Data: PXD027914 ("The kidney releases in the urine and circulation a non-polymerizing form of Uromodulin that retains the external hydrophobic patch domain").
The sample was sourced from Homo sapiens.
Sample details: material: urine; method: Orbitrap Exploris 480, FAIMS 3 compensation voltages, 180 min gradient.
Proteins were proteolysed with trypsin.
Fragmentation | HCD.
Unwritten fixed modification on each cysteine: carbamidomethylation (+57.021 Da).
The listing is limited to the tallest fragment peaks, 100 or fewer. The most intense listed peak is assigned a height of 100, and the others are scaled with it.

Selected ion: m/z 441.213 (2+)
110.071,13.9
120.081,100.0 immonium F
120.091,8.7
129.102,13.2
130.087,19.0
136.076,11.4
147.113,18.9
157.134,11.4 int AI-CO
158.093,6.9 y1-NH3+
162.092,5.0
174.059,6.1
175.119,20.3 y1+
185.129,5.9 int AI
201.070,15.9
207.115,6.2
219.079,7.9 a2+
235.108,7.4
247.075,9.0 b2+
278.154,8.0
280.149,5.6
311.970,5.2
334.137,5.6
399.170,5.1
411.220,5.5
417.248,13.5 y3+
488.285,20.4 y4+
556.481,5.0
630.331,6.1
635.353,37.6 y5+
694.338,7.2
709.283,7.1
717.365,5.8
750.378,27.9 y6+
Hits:
1. MDFAIER: 0.99
Calculated monoisotopic mass: 880.4113 Da
Bonds covered: 5 of 6
Taxon: Homo sapiens
Neutral mass: 880.411 Da